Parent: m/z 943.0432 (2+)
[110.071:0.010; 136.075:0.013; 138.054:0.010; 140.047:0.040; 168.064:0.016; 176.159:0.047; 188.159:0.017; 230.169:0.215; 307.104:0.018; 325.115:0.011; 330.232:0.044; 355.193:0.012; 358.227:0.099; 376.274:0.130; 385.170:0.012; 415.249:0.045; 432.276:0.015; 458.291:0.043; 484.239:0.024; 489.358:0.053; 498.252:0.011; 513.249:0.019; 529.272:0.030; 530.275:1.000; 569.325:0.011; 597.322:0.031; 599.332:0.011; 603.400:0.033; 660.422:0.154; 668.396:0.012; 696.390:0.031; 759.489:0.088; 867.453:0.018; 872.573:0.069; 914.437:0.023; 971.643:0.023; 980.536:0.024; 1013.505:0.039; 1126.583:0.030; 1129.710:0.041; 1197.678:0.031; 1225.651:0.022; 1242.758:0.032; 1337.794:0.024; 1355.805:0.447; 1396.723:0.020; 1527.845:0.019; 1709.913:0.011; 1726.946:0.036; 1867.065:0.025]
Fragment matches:
230.17,intact tag
330.23,a1+
358.23,b1+
376.27,y1+
385.17,P(ox)P(ox)GT internal
415.25,b2+
484.24,P(ox)P(ox)GTV internal
489.36,y2+
513.25,b3-NH3+
530.28,b3+
597.32,P(ox)P(ox)GTVI internal
603.40,y3+
660.42,y4+
759.49,y5+
872.57,y6+
914.44,b7+
971.64,y7+
1013.51,b8+
1126.58,b9+
1129.71,y9+
1225.65,b10+
1242.76,y10+
1337.79,y11-H2O+
1355.81,y11+
1396.72,b12+
1527.85,y13+
Possible sequences: {"(tmt)-QGDP(ox)P(ox)GTVIVGNIK(tmt)": "good"}
Molecular formula: C77[13C]8H143N19[15N]2O26
Share of listed intensity explained: 84%
Cleavages seen: 12 of 13
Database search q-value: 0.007
From protein: Laminin G domain-containing protein (NEMVEDRAFT_v1g205490, A7S1U8)
Location: 262-275
Organism: Nematostella vectensis
Measured neutral mass: 1884.072 Da
Order not fixed by the main ion series: G6-T7

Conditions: The analysed material came from Nematostella vectensis. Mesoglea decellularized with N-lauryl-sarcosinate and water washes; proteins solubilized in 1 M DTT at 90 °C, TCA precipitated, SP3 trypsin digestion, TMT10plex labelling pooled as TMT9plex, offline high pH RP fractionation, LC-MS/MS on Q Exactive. Recorded for this sample: material: decellularized mesoglea (extracellular matrix). The protease here was trypsin. The measurements were made on Q Exactive.